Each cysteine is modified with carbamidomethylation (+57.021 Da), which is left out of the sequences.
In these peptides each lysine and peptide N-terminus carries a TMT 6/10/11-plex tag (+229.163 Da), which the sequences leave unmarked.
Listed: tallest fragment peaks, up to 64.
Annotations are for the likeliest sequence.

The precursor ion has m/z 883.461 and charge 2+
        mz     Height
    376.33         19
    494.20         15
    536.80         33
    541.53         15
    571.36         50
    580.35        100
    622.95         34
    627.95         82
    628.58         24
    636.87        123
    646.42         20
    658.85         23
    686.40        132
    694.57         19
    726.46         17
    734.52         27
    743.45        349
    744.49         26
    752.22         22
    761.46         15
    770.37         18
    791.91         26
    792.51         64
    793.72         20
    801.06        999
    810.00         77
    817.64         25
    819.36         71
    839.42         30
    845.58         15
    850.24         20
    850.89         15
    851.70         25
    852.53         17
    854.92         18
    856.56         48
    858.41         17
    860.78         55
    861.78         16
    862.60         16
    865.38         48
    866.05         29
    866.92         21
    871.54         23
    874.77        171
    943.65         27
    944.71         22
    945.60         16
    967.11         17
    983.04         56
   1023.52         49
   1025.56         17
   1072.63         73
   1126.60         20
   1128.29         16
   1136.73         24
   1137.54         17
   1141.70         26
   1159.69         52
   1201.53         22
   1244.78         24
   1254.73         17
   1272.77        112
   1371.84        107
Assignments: y9 at 1023.52, b3 +RLE at 628.58, b4 +D at 743.45, b5 +L at 856.56, b6 +S at 943.65, b7 +E at 1072.63, b8 +S at 1159.69, b8++ at 580.35, b9 +I at 1272.77, b9++ at 636.87, b10 +V at 1371.84, b10++ at 686.40, b12++ +ND at 801.06, b4-NH3 at 726.46, b5-NH3 at 839.42, b8-H2O at 1141.70, b9-H2O at 1254.73, b9-H2O++ at 627.95, a9 at 1244.78, parent-H2O++ at 874.77, b4 M+1 at 744.49
Shortlist:
1. RLEDLSESIVNDF: 99%
PTMs: only the fixed ones
Intensity explained: 69%
Cleavages seen: 9 of 12
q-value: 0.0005
Protein's organism: Rattus norvegicus

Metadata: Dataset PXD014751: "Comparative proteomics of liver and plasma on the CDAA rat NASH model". The sample material stems from Rattus norvegicus. Conditions of this sample: strain: Han Wistar (RjHan:WI); time: 12 weeks on diet; diet: CDAA and CSAA animals mixed in one TMT plex. Protein digestion was performed with trypsin. The mass spectrometer used was Orbitrap Fusion Lumos, with CID as the fragmentation method. Low-resolution MS/MS; allow 0.5 m/z on fragment masses.